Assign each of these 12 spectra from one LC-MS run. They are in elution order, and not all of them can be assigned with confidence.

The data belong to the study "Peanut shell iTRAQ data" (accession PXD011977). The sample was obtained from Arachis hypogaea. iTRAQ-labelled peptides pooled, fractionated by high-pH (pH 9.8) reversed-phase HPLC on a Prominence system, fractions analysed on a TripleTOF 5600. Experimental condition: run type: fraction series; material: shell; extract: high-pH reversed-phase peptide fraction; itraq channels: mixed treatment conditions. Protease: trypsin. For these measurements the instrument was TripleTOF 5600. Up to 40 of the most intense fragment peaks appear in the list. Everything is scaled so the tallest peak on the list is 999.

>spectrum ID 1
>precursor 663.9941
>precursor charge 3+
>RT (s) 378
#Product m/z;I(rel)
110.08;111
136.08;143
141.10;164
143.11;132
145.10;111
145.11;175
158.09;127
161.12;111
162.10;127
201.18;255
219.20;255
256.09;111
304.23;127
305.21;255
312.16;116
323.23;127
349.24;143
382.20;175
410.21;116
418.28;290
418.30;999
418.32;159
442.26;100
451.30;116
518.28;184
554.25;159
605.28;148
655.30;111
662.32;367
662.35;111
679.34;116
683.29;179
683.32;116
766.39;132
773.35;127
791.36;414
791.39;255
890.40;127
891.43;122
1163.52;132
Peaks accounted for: [(158.09, "y1-NH3"), (305.21, "cleaved tag"), (418.30, "b1"), (554.25, "int. PPSQGS"), (662.32, "y8"), (773.35, "y9-H2O"), (791.36, "y9"), (1163.52, "y13")]
Plausible peptides:
1. (itraq8)-IPPSQGSEVEGSGGGATR - probable
Modified residues: an iTRAQ 8-plex tag on the N-terminus; Precursor mass error: -23.4 ppm; Source protein: B-like cyclin (Ahy_A04g020309, A0A445DHE7); Precursor neutral mass: 1988.960 Da

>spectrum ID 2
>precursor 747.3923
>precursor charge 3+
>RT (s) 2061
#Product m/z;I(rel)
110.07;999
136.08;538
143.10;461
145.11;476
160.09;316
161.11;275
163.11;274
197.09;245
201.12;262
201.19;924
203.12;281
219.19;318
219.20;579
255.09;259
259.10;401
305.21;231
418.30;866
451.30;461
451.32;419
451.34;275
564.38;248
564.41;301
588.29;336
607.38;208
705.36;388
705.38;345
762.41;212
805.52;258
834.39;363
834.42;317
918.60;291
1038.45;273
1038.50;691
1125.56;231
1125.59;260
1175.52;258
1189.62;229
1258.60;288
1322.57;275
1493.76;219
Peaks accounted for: [(418.30, "b1"), (451.30, "y6-NH3++"), (451.32, "y1"), (564.41, "y2"), (588.29, "b8++"), (705.38, "b4"), (834.42, "b5"), (1038.50, "b7"), (1258.60, "b9-CH4SO")]
Plausible peptides:
1. (itraq8)-LGDDEFGHM(ox)LAGILK(itraq8) - secure
Modified residues: an iTRAQ 8-plex tag on the N-terminus, oxidation on M9 and an iTRAQ 8-plex tag on K15; Precursor mass error: -25.9 ppm; Precursor neutral mass: 2239.155 Da

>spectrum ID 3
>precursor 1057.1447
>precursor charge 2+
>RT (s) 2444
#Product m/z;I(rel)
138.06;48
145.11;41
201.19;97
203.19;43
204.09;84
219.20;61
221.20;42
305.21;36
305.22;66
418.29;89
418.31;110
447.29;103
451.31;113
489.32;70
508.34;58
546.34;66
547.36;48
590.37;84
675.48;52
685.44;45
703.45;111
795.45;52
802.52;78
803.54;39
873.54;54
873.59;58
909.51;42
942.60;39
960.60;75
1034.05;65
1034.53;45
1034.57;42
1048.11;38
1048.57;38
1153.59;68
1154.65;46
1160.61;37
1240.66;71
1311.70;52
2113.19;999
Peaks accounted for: [(305.21, "cleaved tag"), (418.29, "b1"), (451.31, "y1"), (489.32, "b2"), (508.34, "y2"), (590.37, "b3"), (685.44, "b4-H2O"), (703.45, "b4"), (802.52, "b5"), (909.51, "y6"), (942.60, "b7-H2O"), (960.60, "b7"), (1048.11, "p-H2O++"), (1240.66, "y9"), (1311.70, "y10")]
Plausible peptides:
1. (itraq8)-IATLVASPFNSSLGK(itraq8) - secure
Modified residues: an iTRAQ 8-plex tag on the N-terminus and an iTRAQ 8-plex tag on K15; Precursor mass error: +16.3 ppm; Precursor neutral mass: 2112.275 Da

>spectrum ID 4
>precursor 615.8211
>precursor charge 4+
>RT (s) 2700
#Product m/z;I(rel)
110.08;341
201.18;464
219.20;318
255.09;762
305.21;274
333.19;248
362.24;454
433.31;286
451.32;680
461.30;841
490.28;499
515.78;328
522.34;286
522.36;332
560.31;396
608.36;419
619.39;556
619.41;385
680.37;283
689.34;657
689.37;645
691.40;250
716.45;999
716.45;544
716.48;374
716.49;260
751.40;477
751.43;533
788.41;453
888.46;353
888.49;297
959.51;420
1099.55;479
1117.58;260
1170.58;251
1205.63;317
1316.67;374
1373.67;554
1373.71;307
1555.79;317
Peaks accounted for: [(333.19, "y3"), (515.78, "b7++"), (560.31, "y5"), (680.37, "b3"), (689.37, "y6"), (751.40, "y15++"), (751.43, "b4"), (888.46, "b5"), (959.51, "b6"), (1099.55, "b8-H2O"), (1117.58, "b8"), (1316.67, "b10"), (1373.71, "b11"), (1555.79, "b13-H2O")]
Plausible peptides:
1. (itraq8)-MMLAHAASAQGISVVEQVTGR - secure
Modified residues: an iTRAQ 8-plex tag on the N-terminus; Precursor mass error: -15.4 ppm; Precursor neutral mass: 2459.255 Da

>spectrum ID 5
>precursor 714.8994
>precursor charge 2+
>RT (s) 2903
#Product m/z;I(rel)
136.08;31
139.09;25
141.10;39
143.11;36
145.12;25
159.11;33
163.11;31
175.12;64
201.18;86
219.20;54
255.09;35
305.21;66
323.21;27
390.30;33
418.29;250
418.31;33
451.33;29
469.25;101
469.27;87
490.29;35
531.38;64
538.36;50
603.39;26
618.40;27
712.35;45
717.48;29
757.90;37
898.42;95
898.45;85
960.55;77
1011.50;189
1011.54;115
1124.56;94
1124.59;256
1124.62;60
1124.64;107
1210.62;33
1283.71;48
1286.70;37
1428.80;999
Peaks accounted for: [(305.21, "cleaved tag"), (390.30, "a1"), (469.25, "y3"), (531.38, "b2"), (712.35, "y5"), (717.48, "b4"), (898.45, "y7"), (960.55, "b6"), (1011.54, "y8"), (1428.80, "p")]
Plausible peptides:
1. (itraq8)-LISVQDFFR - secure
Modified residues: an iTRAQ 8-plex tag on the N-terminus; Precursor mass error: -16.6 ppm; Precursor neutral mass: 1427.784 Da

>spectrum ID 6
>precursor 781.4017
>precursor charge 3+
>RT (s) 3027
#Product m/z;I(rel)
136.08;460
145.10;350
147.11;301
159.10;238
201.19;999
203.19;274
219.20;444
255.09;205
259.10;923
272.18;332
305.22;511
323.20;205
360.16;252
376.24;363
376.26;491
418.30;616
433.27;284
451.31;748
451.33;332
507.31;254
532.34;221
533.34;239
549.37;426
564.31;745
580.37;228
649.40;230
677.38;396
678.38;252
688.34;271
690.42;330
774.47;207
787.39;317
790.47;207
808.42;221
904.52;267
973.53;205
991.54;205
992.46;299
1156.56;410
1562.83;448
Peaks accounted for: [(433.27, "b1"), (532.34, "b2"), (787.39, "y7")]
Plausible peptides:
1. (itraq8)-QVLQYFTGWQSIARPED - uncertain
Precursor neutral mass: 2341.183 Da

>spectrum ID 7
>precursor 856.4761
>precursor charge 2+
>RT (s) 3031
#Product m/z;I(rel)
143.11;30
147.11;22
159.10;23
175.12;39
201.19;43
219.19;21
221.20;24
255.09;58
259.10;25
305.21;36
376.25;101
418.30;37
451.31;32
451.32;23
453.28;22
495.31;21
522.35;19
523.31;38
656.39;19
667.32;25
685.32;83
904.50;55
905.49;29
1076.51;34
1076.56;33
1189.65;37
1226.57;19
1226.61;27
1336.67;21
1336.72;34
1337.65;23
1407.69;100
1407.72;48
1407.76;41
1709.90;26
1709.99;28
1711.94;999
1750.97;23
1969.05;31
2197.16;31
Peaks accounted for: [(175.12, "y1"), (305.21, "cleaved tag"), (376.25, "b1"), (453.28, "y4-NH3"), (495.31, "a2"), (656.39, "y5"), (904.50, "y7"), (1076.56, "y9"), (1189.65, "y10"), (1336.72, "y11")]
Plausible peptides:
1. (itraq8)-AFLGDFTWPVVR - probable
Modified residues: an iTRAQ 8-plex tag on the N-terminus; Precursor mass error: -1.4 ppm; Precursor neutral mass: 1710.938 Da

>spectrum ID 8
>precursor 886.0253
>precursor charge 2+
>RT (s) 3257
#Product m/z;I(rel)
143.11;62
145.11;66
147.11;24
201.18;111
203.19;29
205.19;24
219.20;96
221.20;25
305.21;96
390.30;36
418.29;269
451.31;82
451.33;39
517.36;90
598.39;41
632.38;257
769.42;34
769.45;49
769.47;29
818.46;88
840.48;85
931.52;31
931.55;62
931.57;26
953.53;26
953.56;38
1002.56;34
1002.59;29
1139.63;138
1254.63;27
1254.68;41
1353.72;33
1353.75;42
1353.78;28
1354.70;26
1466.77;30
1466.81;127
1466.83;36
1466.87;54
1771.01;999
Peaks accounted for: [(390.30, "a1"), (418.29, "b1"), (451.31, "y1"), (517.36, "b2"), (598.39, "y2"), (632.38, "b3"), (769.45, "y4"), (818.46, "b4"), (840.48, "y5"), (931.55, "b5"), (953.56, "y6"), (1002.59, "b6"), (1139.63, "y7"), (1254.68, "y8"), (1353.75, "y9")]
Plausible peptides:
1. (itraq8)-IVDWLAGNFK(itraq8) - secure
Modified residues: an iTRAQ 8-plex tag on the N-terminus and an iTRAQ 8-plex tag on K10; Precursor mass error: +4.0 ppm; Precursor neutral mass: 1770.036 Da

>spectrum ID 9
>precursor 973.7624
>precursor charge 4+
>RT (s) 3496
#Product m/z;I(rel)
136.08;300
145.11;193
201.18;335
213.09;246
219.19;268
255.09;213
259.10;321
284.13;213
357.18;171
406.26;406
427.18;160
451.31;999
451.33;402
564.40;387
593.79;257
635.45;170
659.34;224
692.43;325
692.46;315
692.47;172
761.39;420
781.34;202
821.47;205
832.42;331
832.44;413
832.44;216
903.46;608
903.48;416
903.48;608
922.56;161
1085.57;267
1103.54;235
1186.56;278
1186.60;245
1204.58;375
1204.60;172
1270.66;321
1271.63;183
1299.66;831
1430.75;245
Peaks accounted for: [(136.08, "immonium Y"), (357.18, "int. AGLD"), (406.26, "b1"), (427.18, "int. PEEA"), (451.31, "y1"), (564.40, "y2"), (692.46, "y4"), (761.39, "b4"), (832.44, "b5"), (903.48, "b6"), (922.56, "y6"), (1103.54, "b8"), (1186.60, "b9-H2O"), (1204.60, "b9"), (1299.66, "b10-H2O"), (1430.75, "b11")]
Plausible peptides:
1. (itraq8)-TPEEAAAETILAGLDLDC(cam)GNYLGQYTEGAIK(itraq8) - probable
Modified residues: an iTRAQ 8-plex tag on the N-terminus, carbamidomethylation on C18 and an iTRAQ 8-plex tag on K31; Precursor mass error: +12.7 ppm; Precursor neutral mass: 3891.020 Da

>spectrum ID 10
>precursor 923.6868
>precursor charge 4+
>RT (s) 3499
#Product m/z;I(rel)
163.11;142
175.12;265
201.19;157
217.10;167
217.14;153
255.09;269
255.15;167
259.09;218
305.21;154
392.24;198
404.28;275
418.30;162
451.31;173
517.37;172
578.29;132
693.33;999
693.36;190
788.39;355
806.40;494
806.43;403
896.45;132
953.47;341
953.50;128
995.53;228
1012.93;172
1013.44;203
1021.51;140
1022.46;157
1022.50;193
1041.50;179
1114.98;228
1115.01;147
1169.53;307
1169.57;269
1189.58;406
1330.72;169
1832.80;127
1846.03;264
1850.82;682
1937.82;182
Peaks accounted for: [(175.12, "y1"), (255.15, "y2-NH3"), (305.21, "cleaved tag"), (392.24, "b1"), (693.33, "b4"), (788.39, "y8"), (806.43, "b5"), (953.50, "b6"), (1022.50, "b7-H2O"), (1115.01, "y23++"), (1169.57, "b8"), (1189.58, "y12"), (1832.80, "y19-H2O"), (1850.82, "y19")]
Plausible peptides:
1. (itraq8)-SADDIFSEFFGFSSPFGGMGDMGGRPGASGFPR - probable
Modified residues: an iTRAQ 8-plex tag on the N-terminus; Precursor mass error: +9.9 ppm; Source protein: J domain-containing protein (Ahy_A02g006731, A0A445EB96); Precursor neutral mass: 3690.718 Da

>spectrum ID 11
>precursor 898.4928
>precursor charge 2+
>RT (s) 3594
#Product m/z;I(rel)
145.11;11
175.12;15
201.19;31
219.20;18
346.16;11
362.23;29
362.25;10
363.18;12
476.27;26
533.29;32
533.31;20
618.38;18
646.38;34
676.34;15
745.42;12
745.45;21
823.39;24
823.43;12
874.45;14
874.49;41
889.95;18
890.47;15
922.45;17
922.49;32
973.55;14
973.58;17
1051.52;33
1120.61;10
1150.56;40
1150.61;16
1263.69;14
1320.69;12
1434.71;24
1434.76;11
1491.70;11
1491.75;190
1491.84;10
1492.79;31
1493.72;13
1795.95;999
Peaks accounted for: [(346.16, "y3-NH3"), (362.23, "b1"), (363.18, "y3"), (476.27, "y4"), (533.29, "b3"), (646.38, "b4"), (676.34, "y6"), (745.45, "b5"), (823.43, "y7"), (874.49, "b6"), (922.49, "y8"), (973.58, "b7"), (1051.52, "y9"), (1120.61, "b8"), (1150.61, "y10"), (1263.69, "y11"), (1320.69, "b10"), (1434.76, "y13")]
Plausible peptides:
1. (itraq8)-GGNLVEVFAELMGR - secure
Modified residues: an iTRAQ 8-plex tag on the N-terminus; Precursor mass error: +5.9 ppm; Source protein: Pyruvate dehydrogenase E1 component subunit alpha (Ahy_A03g011010, A0A444ZV61); Precursor neutral mass: 1794.971 Da

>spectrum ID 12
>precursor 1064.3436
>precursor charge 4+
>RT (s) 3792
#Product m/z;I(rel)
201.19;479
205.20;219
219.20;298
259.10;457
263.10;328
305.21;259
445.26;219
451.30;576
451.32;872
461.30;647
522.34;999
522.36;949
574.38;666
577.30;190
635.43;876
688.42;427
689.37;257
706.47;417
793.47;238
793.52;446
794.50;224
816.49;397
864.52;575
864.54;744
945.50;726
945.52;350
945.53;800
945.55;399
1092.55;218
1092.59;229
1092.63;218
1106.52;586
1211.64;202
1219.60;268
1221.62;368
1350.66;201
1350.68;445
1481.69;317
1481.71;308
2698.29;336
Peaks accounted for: [(305.21, "cleaved tag"), (445.26, "int. IPPH"), (451.32, "y1"), (461.30, "b2"), (522.36, "y2"), (574.38, "b3"), (635.43, "y3"), (688.42, "b4"), (706.47, "y4"), (793.52, "y5"), (816.49, "b5"), (864.54, "y6"), (945.53, "b6"), (1092.59, "b7"), (1221.62, "b8"), (1350.68, "b9")]
Plausible peptides:
1. (itraq8)-GVINQEFEEVSIPPHLMIGSSEGLFDFIASALAK(itraq8) - probable
Modified residues: an iTRAQ 8-plex tag on the N-terminus and an iTRAQ 8-plex tag on K34; Precursor mass error: +21.4 ppm; Precursor neutral mass: 4253.345 Da